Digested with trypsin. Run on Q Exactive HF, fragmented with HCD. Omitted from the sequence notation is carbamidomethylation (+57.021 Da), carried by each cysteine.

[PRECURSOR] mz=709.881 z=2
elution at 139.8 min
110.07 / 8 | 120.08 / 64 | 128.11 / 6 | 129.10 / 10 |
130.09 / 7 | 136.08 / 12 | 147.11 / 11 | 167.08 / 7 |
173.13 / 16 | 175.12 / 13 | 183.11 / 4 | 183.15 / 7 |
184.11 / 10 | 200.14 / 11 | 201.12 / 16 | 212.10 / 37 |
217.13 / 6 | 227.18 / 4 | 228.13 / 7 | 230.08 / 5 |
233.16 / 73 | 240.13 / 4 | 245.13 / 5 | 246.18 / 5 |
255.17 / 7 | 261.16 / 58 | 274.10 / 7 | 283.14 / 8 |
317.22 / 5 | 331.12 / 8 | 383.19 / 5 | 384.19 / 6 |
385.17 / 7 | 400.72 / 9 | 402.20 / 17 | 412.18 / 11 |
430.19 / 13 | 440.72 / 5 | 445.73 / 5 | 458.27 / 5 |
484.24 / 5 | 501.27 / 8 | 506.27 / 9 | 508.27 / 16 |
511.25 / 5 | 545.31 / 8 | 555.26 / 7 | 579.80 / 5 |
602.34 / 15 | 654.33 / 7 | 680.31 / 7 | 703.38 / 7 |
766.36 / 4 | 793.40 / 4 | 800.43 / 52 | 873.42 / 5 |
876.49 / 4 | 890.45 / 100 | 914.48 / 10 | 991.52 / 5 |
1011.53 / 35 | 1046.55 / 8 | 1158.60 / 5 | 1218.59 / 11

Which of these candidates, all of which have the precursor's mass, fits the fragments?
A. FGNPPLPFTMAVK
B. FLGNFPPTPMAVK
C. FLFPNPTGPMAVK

The answer is C.

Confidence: 0.99
Peak annotations:
120.08  immonium F
129.10  y1-18
130.09  y1-17
147.11  y1
184.11  internal PN-28
212.10  internal PN
217.13  internal FP-28
233.16  a2
245.13  internal FP
246.18  y2
261.16  b2
317.22  y3
400.72  y8^2
506.27  y10^2
545.31  y5
555.26  internal PTGPMA
579.80  y11^2
602.34  y6
703.38  y7
800.43  y8
914.48  y9
1011.53  y10
1158.60  y11
Another precursor seems to contribute: VTGDGVPLGDFWR, 2+, precursor 709.86. Ions: y1 175.12, b2 201.12, b5 430.19, y3 508.27, y5 680.31, y6 793.40, y7 890.45, y9 1046.55, y11 1218.59